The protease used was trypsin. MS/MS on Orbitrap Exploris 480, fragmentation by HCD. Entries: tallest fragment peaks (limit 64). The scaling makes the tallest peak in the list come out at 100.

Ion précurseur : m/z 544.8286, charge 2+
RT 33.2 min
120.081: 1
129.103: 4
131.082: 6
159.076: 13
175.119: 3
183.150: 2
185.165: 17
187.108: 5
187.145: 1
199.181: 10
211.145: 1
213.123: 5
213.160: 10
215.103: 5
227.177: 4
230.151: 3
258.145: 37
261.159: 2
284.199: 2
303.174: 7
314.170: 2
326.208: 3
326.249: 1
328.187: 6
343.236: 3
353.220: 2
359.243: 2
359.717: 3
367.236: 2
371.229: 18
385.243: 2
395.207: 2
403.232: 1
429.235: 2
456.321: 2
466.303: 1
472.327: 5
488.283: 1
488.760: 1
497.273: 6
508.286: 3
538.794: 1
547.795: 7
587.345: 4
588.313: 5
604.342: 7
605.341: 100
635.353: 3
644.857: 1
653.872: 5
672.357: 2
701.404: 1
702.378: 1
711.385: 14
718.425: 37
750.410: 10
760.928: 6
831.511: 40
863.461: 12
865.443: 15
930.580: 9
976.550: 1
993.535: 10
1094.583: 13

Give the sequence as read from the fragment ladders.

From precursor m/z 544.8286 and charge 2+, the neutral mass comes to 1087.643 Da.

y ions: C-terminus first, starting mass water plus a proton (19.018):
y1 175.119: +156.101 = R
y3 395.207: +220.088 = tentatively G + Y, order unknown
y4 508.286: +113.079 = L/I
y5 605.341: +97.055 = P
y6 718.425: +113.084 = L/I
y7 831.511: +113.086 = L/I
y8 930.580: +99.069 = V
Delta mass, final y ion to intact peptide (MH+): 158.07 = tentatively A + S, or G + T, order unknown

b ladder (N-terminus first), start = proton (1.007):
b2 159.076: +158.069 = tentatively A + S, or G + T, order unknown
b3 258.145: +99.069 = V
b4 371.229: +113.084 = L/I

So far the sequence reads [158.069 Da]VLLPL[220.088 Da]R, with masses in place of the unread parts. Each L may be isoleucine.

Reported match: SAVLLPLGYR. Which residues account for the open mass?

The gap of 158.069 is SA, calculated 158.069.
The gap of 220.088 is GY, calculated 220.085.
The whole peptide comes to 1087.639 Da, against 1087.643 measured.

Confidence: 0.99
Annotation: a2 at 131.082; b2 at 159.076; y1 at 175.119; int LP-28 at 183.150; int LL-28 at 199.181; int LP at 211.145; int LL at 227.177; a3 at 230.151; b3 at 258.145; int AVL at 284.199; y5^2+ at 303.174; a4 at 343.236; b4-18 at 353.220; y6^2+ at 359.717; b4 at 371.229; y3 at 395.207; b5-18 at 466.303; y4 at 508.286; y5-17 at 588.313; y5 at 605.341; y6-17 at 701.404; y6 at 718.425; y7 at 831.511; y8 at 930.580
Likely also present: IVDVLTKDYDIIAR (3+), giving b2 at 213.160; b3 at 328.187; y3 at 359.243; y4 at 472.327; y6 at 750.410; y7 at 865.443; y8 at 993.535; y9 at 1094.583